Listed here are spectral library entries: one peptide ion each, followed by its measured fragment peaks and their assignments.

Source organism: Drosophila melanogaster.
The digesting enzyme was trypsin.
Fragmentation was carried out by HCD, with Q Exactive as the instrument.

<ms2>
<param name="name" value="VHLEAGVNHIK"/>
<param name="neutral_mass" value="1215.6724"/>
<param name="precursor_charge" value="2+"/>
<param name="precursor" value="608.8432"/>
<mz>86.097 93.045 110.071 129.102 130.086 136.075 138.066 147.113 164.118 166.061 209.140 220.108 223.108 223.155 225.042 237.134 239.094 242.186 251.103 251.150 260.197 299.061 305.149 332.208 350.171 350.219 355.069 359.264 362.181 365.192 380.197 397.256 408.190 415.717 429.714 465.252 479.250 480.259 486.254 494.276 511.299 521.282 550.301 550.796 551.296 559.309 590.266 592.327 667.389 676.339 693.367 703.354 704.341 706.388 721.363 738.425 806.449 820.431 834.447 849.457 850.450 867.467 963.526 980.553</mz>
<I>12 2 80 9 5 3 2 13 7 49 20 37 11 14 2 100 3 3 25 18 21 2 2 3 27 26 7 5 4 3 3 10 4 4 9 4 13 3 3 3 7 2 4 3 3 19 3 3 7 2 7 2 2 4 21 13 3 11 9 6 6 20 7 33</I>
<label>"L/I immonium" "" "H immonium" "y1-H2O" "y1-NH3" "" "" "y1" "" "" "a2" "" "" "int HL-CO" "" "b2" "" "y2-H2O" "" "int HL" "y2" "" "" "b3-H2O" "" "b3" "" "" "" "int NHI" "" "y3" "" "" "" "" "b9(2+)" "" "" "y4-NH3" "y4" "" "b5" "y10-NH3(2+)" "y10-NH3(2+) 13C" "y10(2+)" "" "" "y6" "" "" "" "" "b7" "" "y7" "" "b8" "" "y8-H2O" "y8-NH3" "y8" "y9-NH3" "y9"</label>
</ms2>
Confidence: firm

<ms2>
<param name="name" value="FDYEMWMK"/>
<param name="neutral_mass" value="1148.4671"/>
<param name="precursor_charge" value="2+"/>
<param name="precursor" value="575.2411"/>
<mz>84.045 84.081 86.097 91.055 103.055 104.053 119.049 120.081 126.091 129.102 130.066 130.086 136.076 146.096 147.113 159.092 166.053 175.118 187.087 191.118 201.123 217.097 235.108 251.102 260.143 261.089 263.103 265.119 278.153 279.097 290.132 293.113 318.127 408.140 424.153 429.157 447.166 449.175 464.233 539.179 582.231 595.273 610.232 650.363 706.303 724.313 887.377 889.372 1002.407 1004.395</mz>
<I>1 7 4 3 4 3 1 100 3 5 1 5 23 1 8 11 2 1 1 5 1 15 16 5 1 2 10 3 11 3 6 11 6 9 6 1 2 1 9 3 1 8 2 1 1 4 6 2 4 1</I>
<label>"E-H2O immonium" "K-NH3 immonium" "" "" "" "M immonium" "" "F immonium" "" "y1-H2O" "" "y1-NH3" "Y immonium" "" "y1" "W immonium" "" "" "" "" "" "" "a2" "int DY-CO" "y2-H2O" "int EM" "b2" "int YE-CO" "y2" "int DY" "int MW-CO" "int YE" "int MW" "int DYE" "int YEM" "" "" "" "y3" "int DYEM" "" "y4" "int YEMW" "" "y5-H2O" "y5" "y6" "" "y7" ""</label>
</ms2>
Confidence: firm

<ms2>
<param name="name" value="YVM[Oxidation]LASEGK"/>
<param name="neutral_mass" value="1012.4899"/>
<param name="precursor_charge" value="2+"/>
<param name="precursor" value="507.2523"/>
<mz>72.081 74.060 84.045 84.081 86.097 91.055 92.227 102.055 110.071 119.049 126.055 129.102 130.086 136.076 147.044 147.113 166.086 169.133 171.076 186.124 187.108 190.123 199.071 204.134 217.082 233.131 235.144 247.111 261.126 263.139 268.165 272.159 275.107 315.166 328.164 332.163 333.176 344.187 345.141 346.176 360.196 376.188 393.723 402.195 410.174 418.997 419.196 419.994 420.208 420.990 425.719 473.234 475.252 491.245 586.318 604.330 614.318 660.342 669.354 670.349 687.366 751.364 786.428 850.431</mz>
<I>15 3 4 9 5 2 2 2 2 2 2 9 4 100 2 6 9 1 2 5 2 2 2 22 1 6 75 4 8 14 2 1 1 5 1 5 6 4 1 2 1 1 4 2 8 1 1 1 17 2 1 3 2 20 1 20 1 2 1 1 22 18 3 2</I>
<label>"V immonium" "" "E-H2O immonium" "K-NH3 immonium" "L/I immonium" "" "" "E immonium" "" "" "" "y1-H2O" "y1-NH3" "Y immonium" "" "y1" "" "" "" "y2-H2O" "y2-NH3" "" "int SE-H2O" "y2" "int SE" "int M[Oxidation]L-CO" "a2" "int VM[Oxidation]" "int M[Oxidation]L" "b2" "" "int LAS" "" "y3-H2O" "" "int M[Oxidation]LA" "y3" "y7-CH4SO(2+)" "int ASEG" "b3-CH4SO" "int VM[Oxidation]L" "y7(2+)" "y8-CH4SO(2+)" "y4-H2O" "b3" "" "int M[Oxidation]LAS" "" "y4" "" "y8(2+)" "y5-H2O" "precursor-CH4SO(2+)" "y5" "y6-H2O" "y6" "" "" "" "" "y7-CH4SO" "y7" "" "y8"</label>
</ms2>
Confidence: firm